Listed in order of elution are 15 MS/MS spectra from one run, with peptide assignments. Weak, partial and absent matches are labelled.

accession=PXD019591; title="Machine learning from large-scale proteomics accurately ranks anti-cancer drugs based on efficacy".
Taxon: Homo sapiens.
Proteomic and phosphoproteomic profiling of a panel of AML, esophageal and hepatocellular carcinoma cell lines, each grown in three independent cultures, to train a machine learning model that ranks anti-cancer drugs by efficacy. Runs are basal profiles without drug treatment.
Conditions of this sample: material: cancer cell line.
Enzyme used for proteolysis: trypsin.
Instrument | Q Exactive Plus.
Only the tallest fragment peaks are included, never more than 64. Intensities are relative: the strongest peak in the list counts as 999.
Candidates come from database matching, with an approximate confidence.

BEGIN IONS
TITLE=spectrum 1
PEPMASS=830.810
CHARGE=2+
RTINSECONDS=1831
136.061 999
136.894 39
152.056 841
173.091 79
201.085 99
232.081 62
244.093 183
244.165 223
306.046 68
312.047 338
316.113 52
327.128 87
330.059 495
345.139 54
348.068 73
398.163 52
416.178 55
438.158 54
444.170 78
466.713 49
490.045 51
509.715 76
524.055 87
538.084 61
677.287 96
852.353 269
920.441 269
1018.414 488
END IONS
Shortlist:
- AEDGATPS(+79.97)PSNET(+79.97)PK (leaning, 75%)
- AEDGATPS(+79.97)PS(+79.97)NETPK (doubtful, 10%)
- something else (doubtful, 15%)
Same sequence; the site is what is uncertain.
Identified fragments for the first candidate: 173.091 [a2]; 201.085 [b2]; 244.093 [internal DGA]; 244.165 [y2]; 316.113 [b3]; 345.139 [internal DGAT]; 416.178 [a5]; 444.170 [b5]; 509.715 [y9-H3PO4(2+)]; 852.353 [y7]; 1018.414 [y9-H3PO4]

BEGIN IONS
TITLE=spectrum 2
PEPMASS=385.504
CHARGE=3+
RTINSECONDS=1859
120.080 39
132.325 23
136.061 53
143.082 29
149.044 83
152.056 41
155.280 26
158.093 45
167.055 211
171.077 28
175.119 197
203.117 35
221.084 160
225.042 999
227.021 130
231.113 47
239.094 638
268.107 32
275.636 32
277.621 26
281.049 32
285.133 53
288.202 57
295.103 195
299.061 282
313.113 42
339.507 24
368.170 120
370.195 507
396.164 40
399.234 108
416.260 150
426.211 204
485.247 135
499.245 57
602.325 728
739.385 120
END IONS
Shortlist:
- ST(+79.97)FHGEQLR (leaning, 80%)
- S(+79.97)TFHGEQLR (doubtful, 15%)
Same sequence; the site is what is uncertain.
Identified fragments for the first candidate: 120.080 [imm(F)]; 158.093 [y1-NH3]; 171.077 [b2-H3PO4]; 175.119 [y1]; 288.202 [y2]; 370.195 [y6(2+)]; 399.234 [y3-NH3]; 416.260 [y3]; 485.247 [y8-H3PO4(2+)]; 602.325 [y5]; 739.385 [y6]

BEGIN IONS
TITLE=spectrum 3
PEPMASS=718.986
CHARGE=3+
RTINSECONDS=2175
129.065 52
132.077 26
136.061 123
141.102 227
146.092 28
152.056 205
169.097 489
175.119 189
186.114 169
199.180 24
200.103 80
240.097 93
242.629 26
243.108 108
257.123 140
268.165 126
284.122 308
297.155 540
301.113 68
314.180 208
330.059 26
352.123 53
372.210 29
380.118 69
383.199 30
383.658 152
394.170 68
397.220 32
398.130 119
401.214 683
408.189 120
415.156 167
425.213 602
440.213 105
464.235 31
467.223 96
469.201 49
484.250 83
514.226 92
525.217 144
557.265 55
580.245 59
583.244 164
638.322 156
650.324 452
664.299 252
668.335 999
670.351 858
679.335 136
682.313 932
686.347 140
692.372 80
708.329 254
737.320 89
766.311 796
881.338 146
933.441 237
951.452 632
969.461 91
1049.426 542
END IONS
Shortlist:
- GGQGDPAVPAQQPADPST(+79.97)PER (confident, 98%)
Modifications: phosphorylation on T18
Chemical formula: C86H136N27O36P
Theoretical neutral mass: 2153.9379 Da
Matched intensity: 68%
Identified fragments: 141.102 [internal PA-CO]; 169.097 [internal PA]; 175.119 [y1]; 200.103 [internal AQ]; 242.629 [y4-H3PO4(2+)]; 243.108 [b3]; 257.123 [internal QQ]; 268.165 [internal PAV]; 284.122 [internal DPA]; 297.155 [internal PAQ]; 301.113 [internal QGD]; 383.199 [y3-H2O]; 383.658 [y6(2+)]; 398.130 [b5-NH3]; 401.214 [y3]; 415.156 [b5]; 425.213 [internal PAQQ]; 484.250 [y4-H3PO4]; 525.217 [y9(2+)]; 580.245 [y10-H2O(2+)]; 583.244 [b7]; 664.299 [b8-H2O]; 668.335 [y6-H3PO4]; 682.313 [b8]; 737.320 [y13(2+)]; 766.311 [y6]; 881.338 [y7]; 951.452 [y9-H3PO4]; 1049.426 [y9]

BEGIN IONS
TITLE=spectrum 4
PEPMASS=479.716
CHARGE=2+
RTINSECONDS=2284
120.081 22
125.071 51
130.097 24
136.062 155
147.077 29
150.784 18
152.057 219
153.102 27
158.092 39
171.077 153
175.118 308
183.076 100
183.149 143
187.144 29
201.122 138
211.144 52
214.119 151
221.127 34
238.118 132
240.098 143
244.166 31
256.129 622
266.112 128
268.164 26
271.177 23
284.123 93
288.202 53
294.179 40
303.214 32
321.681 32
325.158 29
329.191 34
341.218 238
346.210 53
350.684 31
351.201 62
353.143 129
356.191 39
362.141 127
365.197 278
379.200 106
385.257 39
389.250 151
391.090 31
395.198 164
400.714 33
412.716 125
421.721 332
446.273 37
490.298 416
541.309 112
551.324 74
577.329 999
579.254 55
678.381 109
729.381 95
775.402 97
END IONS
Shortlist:
- (+42.01)-AS(+79.97)TSTTIR (confident, 99%)
Modifications: acetylation on the N-terminus and phosphorylation on S2
Chemical formula: C35H64N11O18P
Theoretical neutral mass: 957.4168 Da
Matched intensity: 33%
Identified fragments: 158.092 [y1-NH3]; 175.118 [y1]; 183.076 [b2-H3PO4]; 271.177 [y2-NH3]; 284.123 [b3-H3PO4]; 288.202 [y2]; 389.250 [y3]; 490.298 [y4]; 577.329 [y5]; 678.381 [y6]

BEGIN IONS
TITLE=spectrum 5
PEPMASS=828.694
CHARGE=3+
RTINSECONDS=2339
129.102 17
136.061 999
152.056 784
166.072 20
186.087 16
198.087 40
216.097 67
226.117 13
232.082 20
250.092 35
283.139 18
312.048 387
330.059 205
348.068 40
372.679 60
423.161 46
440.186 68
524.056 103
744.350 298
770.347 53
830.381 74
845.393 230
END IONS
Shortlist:
- QGGSQPSSFS(+79.97)PGQSQVTPQDQEK (doubtful, 30%)
- QGGSQPSSFSPGQS(+79.97)QVTPQDQEK (doubtful, 10%)
- QGGS(+79.97)QPSSFSPGQSQVTPQDQEK (doubtful, 10%)
- QGGSQPSS(+79.97)FSPGQSQVTPQDQEK (doubtful, 5%)
- something else (tentative, 45%)
Same sequence; the site is what is uncertain.
Identified fragments for the first candidate: 129.102 [y1-H2O]; 186.087 [b2]; 372.679 [y6(2+)]; 440.186 [b5-H2O]; 744.350 [y6]; 845.393 [y7]

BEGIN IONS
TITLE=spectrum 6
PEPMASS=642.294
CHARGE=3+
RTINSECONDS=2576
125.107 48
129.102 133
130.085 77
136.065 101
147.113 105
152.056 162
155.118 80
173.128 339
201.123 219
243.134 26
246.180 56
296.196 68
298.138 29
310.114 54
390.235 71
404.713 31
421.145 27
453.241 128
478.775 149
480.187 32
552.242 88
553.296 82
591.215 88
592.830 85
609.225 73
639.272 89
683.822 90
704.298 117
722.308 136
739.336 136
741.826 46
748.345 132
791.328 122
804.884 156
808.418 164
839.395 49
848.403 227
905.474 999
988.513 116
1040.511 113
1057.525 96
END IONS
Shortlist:
- LSLEGDHST(+79.97)PPSAYGSVK (fairly confident, 90%)
- LSLEGDHS(+79.97)TPPSAYGSVK (doubtful, 10%)
Same sequence; the site is what is uncertain.
Modifications: phosphorylation on T9
Chemical formula: C80H126N21O32P
Theoretical neutral mass: 1923.8615 Da
Matched intensity: 56%
Identified fragments for the first candidate: 129.102 [y1-H2O]; 130.085 [y1-NH3]; 147.113 [y1]; 173.128 [a2]; 201.123 [b2]; 243.134 [internal LE]; 246.180 [y2]; 296.196 [b3-H2O]; 310.114 [internal GDH]; 390.235 [y4]; 404.713 [y8(2+)]; 453.241 [y9(2+)]; 553.296 [y5]; 704.298 [y13-H2O(2+)]; 741.826 [y14(2+)]; 808.418 [y8]; 839.395 [b8]; 905.474 [y9]; 988.513 [y10-H3PO4]

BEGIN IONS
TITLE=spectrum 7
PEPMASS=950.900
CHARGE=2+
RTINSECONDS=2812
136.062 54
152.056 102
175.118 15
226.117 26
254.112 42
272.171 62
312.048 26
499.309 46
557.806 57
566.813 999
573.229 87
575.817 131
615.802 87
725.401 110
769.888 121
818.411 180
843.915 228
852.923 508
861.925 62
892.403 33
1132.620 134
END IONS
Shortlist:
- S(+79.97)PSFGDPQLS(+79.97)PEARPR (confident, 98%)
Modifications: phosphorylation on S1 and phosphorylation on S10
Chemical formula: C75H119N23O31P2
Theoretical neutral mass: 1899.7918 Da
Matched intensity: 62%
Identified fragments: 175.118 [y1]; 226.117 [internal PQ]; 254.112 [b3-H3PO4]; 272.171 [y2]; 499.309 [y4]; 566.813 [y10-H3PO4(2+)]; 573.229 [b6-H3PO4]; 615.802 [y10(2+)]; 725.401 [y6]; 769.888 [y14-H3PO4(2+)]; 818.411 [y15-H3PO4(2+)]; 892.403 [y7]; 1132.620 [y10-H3PO4]

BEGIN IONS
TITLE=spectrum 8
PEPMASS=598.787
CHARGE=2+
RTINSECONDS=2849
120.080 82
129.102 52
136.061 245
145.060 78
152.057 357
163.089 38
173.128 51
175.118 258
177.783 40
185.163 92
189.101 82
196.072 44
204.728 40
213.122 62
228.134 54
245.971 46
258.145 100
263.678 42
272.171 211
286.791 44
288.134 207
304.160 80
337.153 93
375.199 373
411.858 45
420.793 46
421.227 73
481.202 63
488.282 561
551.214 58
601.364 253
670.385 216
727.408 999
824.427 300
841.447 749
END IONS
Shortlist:
- SGLNGS(+79.97)ILAER (confident, 99%)
Modifications: phosphorylation on S6
Chemical formula: C46H82N15O20P
Theoretical neutral mass: 1195.5598 Da
Matched intensity: 62%
Identified fragments: 145.060 [b2]; 175.118 [y1]; 228.134 [internal LN]; 258.145 [b3]; 304.160 [y2]; 375.199 [y3]; 421.227 [y8-H3PO4(2+)]; 488.282 [y4]; 601.364 [y5]; 670.385 [y6-H3PO4]; 727.408 [y7-H3PO4]; 841.447 [y8-H3PO4]

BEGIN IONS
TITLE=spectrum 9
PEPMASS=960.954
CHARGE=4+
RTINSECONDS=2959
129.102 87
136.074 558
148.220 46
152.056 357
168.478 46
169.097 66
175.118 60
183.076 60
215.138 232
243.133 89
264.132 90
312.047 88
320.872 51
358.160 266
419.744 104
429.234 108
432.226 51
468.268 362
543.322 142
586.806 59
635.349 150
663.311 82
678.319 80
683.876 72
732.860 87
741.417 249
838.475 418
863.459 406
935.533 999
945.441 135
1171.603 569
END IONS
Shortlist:
- LEDVSKPPAYAYPATPSSHPTS(+79.97)PPPAS(+79.97)PPPTPGITR (doubtful, 30%)
- LEDVSKPPAYAYPAT(+79.97)PSSHPTSPPPAS(+79.97)PPPTPGITR (doubtful, 25%)
- LEDVSKPPAYAYPATPS(+79.97)SHPTSPPPAS(+79.97)PPPTPGITR (doubtful, 10%)
- LEDVSKPPAYAYPATPSS(+79.97)HPTSPPPAS(+79.97)PPPTPGITR (doubtful, 10%)
- something else (doubtful, 25%)
Same sequence; the site is what is uncertain.
Identified fragments for the first candidate: 136.074 [imm(Y)]; 169.097 [internal PA]; 175.118 [y1]; 215.138 [a2]; 243.133 [b2]; 358.160 [b3]; 419.744 [y8(2+)]; 468.268 [y9(2+)]; 543.322 [y5]; 635.349 [y13-H3PO4(2+)]; 663.311 [internal PPAYAY]; 683.876 [y14-H3PO4(2+)]; 732.860 [y14(2+)]; 741.417 [y7]; 838.475 [y8]; 935.533 [y9]; 1171.603 [b11]

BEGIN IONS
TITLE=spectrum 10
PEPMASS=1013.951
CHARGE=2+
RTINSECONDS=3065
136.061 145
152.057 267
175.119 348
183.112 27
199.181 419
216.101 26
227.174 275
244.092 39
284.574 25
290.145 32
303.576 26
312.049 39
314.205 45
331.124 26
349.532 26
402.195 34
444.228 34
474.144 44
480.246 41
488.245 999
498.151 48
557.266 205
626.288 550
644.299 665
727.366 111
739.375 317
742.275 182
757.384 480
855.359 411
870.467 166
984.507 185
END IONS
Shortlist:
- LLSSNEDDANILSS(+79.97)PTDR (confident, 98%)
Modifications: phosphorylation on S14
Chemical formula: C79H132N23O37P
Theoretical neutral mass: 2025.8892 Da
Matched intensity: 73%
Identified fragments: 175.119 [y1]; 199.181 [a2]; 227.174 [b2]; 244.092 [internal NE]; 290.145 [y2]; 314.205 [b3]; 331.124 [internal SNE]; 402.195 [internal LSSN]; 474.144 [internal NEDD]; 488.245 [y4]; 557.266 [y5-H3PO4]; 644.299 [y6-H3PO4]; 742.275 [y6]; 757.384 [y7-H3PO4]; 855.359 [y7]; 870.467 [y8-H3PO4]; 984.507 [y9-H3PO4]

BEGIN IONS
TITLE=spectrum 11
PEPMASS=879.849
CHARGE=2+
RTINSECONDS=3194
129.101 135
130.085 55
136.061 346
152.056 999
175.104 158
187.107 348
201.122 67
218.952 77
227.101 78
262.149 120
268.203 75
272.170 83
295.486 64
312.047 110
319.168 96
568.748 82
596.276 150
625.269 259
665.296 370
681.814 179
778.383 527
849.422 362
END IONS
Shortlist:
- ISIGGGS(+79.97)C(+57.02)AIS(+79.97)GGYGSR (tentative, 50%)
- IS(+79.97)IGGGSC(+57.02)AIS(+79.97)GGYGSR (tentative, 40%)
- something else (doubtful, 10%)
Same sequence; the site is what is uncertain.
Identified fragments for the first candidate: 201.122 [b2]; 262.149 [y2]; 319.168 [y3]; 596.276 [y6]; 665.296 [y7-H3PO4]; 778.383 [y8-H3PO4]; 849.422 [y9-H3PO4]

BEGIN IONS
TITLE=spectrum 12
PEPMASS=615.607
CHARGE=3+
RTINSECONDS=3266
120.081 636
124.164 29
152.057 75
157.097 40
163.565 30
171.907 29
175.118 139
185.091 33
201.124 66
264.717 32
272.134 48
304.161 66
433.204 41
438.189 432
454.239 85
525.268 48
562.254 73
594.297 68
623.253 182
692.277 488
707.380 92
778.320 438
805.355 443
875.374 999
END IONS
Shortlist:
- RDS(+79.97)LASLFPSEEEER (confident, 99%)
Modifications: phosphorylation on S3
Chemical formula: C74H118N21O32P
Theoretical neutral mass: 1843.7989 Da
Matched intensity: 90%
Identified fragments: 120.081 [imm(F)]; 157.097 [internal PS-CO]; 175.118 [y1]; 185.091 [internal PS]; 201.124 [internal SL]; 272.134 [b2]; 304.161 [y2]; 433.204 [y3]; 438.189 [y7(2+)]; 454.239 [b4-H3PO4]; 623.253 [b5]; 692.277 [b6-H2O]; 778.320 [y6]; 805.355 [b7-H2O]; 875.374 [y7]

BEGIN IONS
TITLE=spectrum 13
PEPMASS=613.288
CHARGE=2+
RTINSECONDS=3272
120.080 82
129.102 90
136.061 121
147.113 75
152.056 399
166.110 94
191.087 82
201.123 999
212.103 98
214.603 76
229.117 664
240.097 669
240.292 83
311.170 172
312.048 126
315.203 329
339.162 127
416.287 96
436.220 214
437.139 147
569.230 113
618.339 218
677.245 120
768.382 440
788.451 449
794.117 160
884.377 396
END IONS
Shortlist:
- DLISLDSS(+79.97)PAK (tentative, 50%)
- DLISLDS(+79.97)SPAK (doubtful, 30%)
- DLIS(+79.97)LDSSPAK (doubtful, 15%)
Same sequence; the site is what is uncertain.
Identified fragments for the first candidate: 129.102 [y1-H2O]; 147.113 [y1]; 201.123 [a2]; 229.117 [b2]; 315.203 [y3]; 569.230 [y5]; 884.377 [y8]

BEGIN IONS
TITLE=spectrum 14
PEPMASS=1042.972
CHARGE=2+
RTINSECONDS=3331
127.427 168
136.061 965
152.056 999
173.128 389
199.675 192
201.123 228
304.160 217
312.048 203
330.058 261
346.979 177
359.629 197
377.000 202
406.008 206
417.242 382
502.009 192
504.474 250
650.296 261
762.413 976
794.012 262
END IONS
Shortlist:
- TVDSQGPTPVC(+57.02)T(+79.97)PTFLER (leaning, 70%)
- TVDSQGPT(+79.97)PVC(+57.02)TPTFLER (doubtful, 15%)
- something else (doubtful, 15%)
Same sequence; the site is what is uncertain.
Identified fragments for the first candidate: 173.128 [a2]; 201.123 [b2]; 304.160 [y2]; 417.242 [y3]; 650.296 [y10(2+)]; 762.413 [y6]

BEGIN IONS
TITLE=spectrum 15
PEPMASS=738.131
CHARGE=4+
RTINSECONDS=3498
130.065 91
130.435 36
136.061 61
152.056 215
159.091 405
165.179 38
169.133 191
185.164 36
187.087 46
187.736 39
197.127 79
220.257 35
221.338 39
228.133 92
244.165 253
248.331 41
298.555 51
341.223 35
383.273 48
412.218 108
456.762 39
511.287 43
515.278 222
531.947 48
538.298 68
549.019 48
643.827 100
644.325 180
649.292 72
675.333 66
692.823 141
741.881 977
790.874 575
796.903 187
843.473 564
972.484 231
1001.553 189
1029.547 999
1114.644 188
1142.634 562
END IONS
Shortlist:
- LIRPEYAWIVQPVSGAVYDRPGAS(+79.97)PK (fairly confident, 90%)
Modifications: phosphorylation on S24
Chemical formula: C133H206N35O39P
Theoretical neutral mass: 2948.4950 Da
Matched intensity: 82%
Identified fragments: 159.091 [imm(W)]; 169.133 [internal PV-CO]; 197.127 [internal PV]; 228.133 [internal VQ]; 244.165 [y2]; 383.273 [b3]; 412.218 [internal QPVS]; 511.287 [internal PVSGAV]; 515.278 [b8(2+)]; 538.298 [y6-H3PO4]; 643.827 [y13-H3PO4(2+)]; 649.292 [y12(2+)]; 692.823 [y13(2+)]; 741.881 [y15-H3PO4(2+)]; 790.874 [y15(2+)]; 843.473 [b7]; 972.484 [y9-H3PO4]; 1001.553 [a8]; 1029.547 [b8]; 1114.644 [a9]; 1142.634 [b9]